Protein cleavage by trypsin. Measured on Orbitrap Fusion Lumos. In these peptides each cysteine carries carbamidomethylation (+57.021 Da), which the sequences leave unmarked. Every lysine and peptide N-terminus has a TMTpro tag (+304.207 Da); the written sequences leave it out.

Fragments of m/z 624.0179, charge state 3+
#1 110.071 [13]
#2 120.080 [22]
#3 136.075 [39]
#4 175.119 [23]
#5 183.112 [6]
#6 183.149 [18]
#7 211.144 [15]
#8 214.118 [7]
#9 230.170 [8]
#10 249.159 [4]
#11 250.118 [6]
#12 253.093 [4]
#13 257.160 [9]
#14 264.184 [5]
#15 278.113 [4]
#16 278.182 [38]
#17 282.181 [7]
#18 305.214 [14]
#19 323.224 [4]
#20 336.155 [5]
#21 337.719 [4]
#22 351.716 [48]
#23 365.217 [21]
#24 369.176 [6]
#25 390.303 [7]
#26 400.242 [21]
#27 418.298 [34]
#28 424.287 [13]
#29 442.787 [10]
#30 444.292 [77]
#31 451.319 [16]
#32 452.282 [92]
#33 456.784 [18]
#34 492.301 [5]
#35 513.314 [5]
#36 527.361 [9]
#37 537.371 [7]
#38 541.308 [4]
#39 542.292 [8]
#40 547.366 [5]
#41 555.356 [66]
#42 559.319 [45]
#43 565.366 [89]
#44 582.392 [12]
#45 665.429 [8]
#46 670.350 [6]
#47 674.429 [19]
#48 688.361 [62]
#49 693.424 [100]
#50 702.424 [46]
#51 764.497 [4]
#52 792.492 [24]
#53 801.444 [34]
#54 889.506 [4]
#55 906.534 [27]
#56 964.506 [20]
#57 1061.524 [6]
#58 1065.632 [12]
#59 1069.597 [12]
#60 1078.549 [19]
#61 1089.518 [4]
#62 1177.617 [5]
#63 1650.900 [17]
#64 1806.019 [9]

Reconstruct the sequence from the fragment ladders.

The neutral mass is 1869.032 Da for the 3+ precursor at m/z 624.0179.

y ions, from the C-terminus, starting at water plus a proton (19.018):
y1 175.119: +156.101 = R
y? 444.292: +269.173 = a gap (could be L/I + R, in either order)
y? 559.319: +115.027 = perhaps D
y? 688.361: +129.042 = E
y? 801.444: +113.083 = L/I
y? 964.506: +163.062 = Y
y? 1078.549: +114.043 = N
y? 1177.617: +99.068 = V
Gap from the last y ion to MH+: 692.42 = a gap (residues unknown)

b ladder, starting at 1.007 for a proton, read from the N-terminus:
b1 452.282: +451.275 = F with the terminal +304.21
b2 565.366: +113.084 = L/I
b3 693.424: +128.058 = Q
b4 792.492: +99.068 = V
b5 906.534: +114.042 = N
b6 1069.597: +163.063 = Y

From these steps alone: FLQVNYLE(115.027 Da)(269.173 Da)R. L is written for L/I.

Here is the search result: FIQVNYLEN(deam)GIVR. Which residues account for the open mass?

The gap of 115.027 is N(deam), calculated 115.027.
The gap of 269.173 is GIV, calculated 269.174.
Total: 1869.032 Da calculated, 1869.032 Da from the precursor.

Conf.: near certain
Peaks accounted for:
- 175.119: y1
- 444.292: y4
- 559.319: y5
- 688.361: y6
- 801.444: y7
- 964.506: y8
- 1078.549: y9
- 1177.617: y10
- 452.282: b1
- 565.366: b2
- 693.424: b3
- 792.492: b4
- 906.534: b5
- 1069.597: b6
- 257.160: y2-NH3
- 542.292: y5-NH3
- 670.350: y6-H2O
- 1061.524: y9-NH3
- 889.506: b5-NH3
- 424.287: a1
- 537.371: a2
- 665.429: a3
- 764.497: a4
- 214.118: internal VN
- 250.118: internal NY-CO
- 278.113: internal NY
- 120.080: imm F
- 136.075: imm Y
- 305.214: whole tag